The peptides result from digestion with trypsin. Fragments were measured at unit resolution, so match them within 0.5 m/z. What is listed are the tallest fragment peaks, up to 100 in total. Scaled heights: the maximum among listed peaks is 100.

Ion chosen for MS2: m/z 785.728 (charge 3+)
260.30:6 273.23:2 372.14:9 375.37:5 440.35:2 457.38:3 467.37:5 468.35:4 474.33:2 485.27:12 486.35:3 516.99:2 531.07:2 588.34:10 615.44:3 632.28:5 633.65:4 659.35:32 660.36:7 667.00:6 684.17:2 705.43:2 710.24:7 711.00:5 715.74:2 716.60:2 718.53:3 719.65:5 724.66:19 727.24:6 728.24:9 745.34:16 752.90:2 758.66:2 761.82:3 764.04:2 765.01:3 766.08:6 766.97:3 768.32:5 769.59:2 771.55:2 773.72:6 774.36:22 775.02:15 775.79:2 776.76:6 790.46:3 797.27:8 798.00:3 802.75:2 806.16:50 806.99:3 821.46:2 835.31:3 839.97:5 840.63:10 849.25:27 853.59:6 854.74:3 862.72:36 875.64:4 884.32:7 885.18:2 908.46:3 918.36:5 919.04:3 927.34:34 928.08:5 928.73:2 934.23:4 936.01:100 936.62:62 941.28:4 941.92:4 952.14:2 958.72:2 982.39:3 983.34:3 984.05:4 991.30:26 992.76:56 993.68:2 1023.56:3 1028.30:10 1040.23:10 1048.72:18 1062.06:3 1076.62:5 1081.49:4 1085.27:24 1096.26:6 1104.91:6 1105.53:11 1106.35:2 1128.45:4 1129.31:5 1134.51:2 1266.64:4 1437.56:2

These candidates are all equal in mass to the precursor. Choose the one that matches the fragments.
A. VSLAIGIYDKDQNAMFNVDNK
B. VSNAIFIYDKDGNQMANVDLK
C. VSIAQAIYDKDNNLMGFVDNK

B. Ion types: b and y; matched: 12 for A, 33 for B and 12 for C.

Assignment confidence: 0.99
Peak identities: 936.01 y16++, 992.76 y17++, 806.16 y14++, 862.72 y15++, 659.35 y6, 849.25 b15++, 991.30 b18++, 1085.27 y19++, 774.36 b14-H2O++, 724.66 y13++, 1048.72 b19++, 745.34 b7, 485.27 b5, 1105.53 b20++, 1028.30 y18++, 588.34 y5, 372.14 b4, 660.36 y6 iso1, 667.00 y12++, 260.30 y2, 632.28 b6, 918.36 y8, 1266.64 b11, 1023.56 b9, 908.46 b8, 790.46 y7, 486.35 b5 iso1, 474.33 y4, 273.23 a3